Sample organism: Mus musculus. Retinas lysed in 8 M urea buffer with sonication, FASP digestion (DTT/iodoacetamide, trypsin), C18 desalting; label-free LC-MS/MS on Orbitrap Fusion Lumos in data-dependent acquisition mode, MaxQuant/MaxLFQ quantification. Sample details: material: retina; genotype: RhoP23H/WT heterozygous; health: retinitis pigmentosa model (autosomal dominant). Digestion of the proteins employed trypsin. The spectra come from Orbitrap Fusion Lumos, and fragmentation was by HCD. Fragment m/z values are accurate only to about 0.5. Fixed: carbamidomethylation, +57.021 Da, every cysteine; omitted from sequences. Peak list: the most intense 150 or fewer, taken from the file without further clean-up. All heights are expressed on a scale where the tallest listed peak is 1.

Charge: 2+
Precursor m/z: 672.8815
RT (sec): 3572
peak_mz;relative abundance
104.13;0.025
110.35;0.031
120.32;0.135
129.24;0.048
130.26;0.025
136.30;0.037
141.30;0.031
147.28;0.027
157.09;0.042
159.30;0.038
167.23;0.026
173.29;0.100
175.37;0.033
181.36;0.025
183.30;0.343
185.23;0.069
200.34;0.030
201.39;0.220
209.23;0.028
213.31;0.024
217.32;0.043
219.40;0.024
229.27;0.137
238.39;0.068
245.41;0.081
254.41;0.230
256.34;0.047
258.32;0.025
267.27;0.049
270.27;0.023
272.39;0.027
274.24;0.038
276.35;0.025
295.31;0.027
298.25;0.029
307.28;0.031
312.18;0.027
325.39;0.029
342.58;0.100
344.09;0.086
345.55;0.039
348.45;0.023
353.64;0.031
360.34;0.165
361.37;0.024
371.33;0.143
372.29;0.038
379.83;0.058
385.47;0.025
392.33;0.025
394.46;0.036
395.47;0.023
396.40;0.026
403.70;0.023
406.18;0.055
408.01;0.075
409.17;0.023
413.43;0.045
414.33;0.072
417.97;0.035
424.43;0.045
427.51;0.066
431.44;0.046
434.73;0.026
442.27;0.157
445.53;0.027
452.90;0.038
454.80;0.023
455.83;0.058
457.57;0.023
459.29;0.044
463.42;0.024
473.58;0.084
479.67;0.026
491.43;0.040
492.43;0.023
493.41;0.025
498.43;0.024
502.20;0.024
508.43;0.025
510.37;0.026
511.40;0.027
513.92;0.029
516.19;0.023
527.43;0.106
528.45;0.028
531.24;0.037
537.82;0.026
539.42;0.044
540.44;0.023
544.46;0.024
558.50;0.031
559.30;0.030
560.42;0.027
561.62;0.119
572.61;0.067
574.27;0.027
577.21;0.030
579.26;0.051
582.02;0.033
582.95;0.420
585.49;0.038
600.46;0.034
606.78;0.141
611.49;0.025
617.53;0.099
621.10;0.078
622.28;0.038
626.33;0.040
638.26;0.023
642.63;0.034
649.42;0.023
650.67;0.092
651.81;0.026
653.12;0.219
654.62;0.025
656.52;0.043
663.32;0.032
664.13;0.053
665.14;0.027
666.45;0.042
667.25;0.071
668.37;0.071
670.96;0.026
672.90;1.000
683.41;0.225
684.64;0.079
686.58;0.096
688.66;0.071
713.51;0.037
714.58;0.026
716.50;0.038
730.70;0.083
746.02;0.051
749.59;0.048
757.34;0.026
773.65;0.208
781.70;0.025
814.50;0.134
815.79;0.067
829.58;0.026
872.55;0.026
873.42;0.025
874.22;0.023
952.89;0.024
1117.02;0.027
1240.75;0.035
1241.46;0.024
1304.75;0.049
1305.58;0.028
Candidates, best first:
- EVMIVGVGEK[+43.0058]IK, 0.75
- EVMIVGVGEKIK[+43.0058], 0.15
Positional isomers that this scan does not fully resolve.
Source protein: ATP synthase F(1) complex subunit gamma, mitochondrial (Atp5f1c, Q91VR2)
Protein's organism: Mus musculus
Measured neutral mass: 1343.748 Da
What each peak is (top candidate):
m/z 147.28: y1
m/z 431.44: y3
m/z 617.53: y5
m/z 716.50: y6
m/z 773.65: y7
m/z 493.41: y9(2+)
m/z 229.27: b2
m/z 360.34: b3
m/z 129.24: y1-H2O
m/z 413.43: y3-H2O
m/z 600.46: y5-NH3
m/z 611.49: b6-H2O
m/z 201.39: a2
m/z 544.46: a5
m/z 664.13: precursor-H2O(2+)
m/z 104.13: immonium M
m/z 361.37: b3 iso1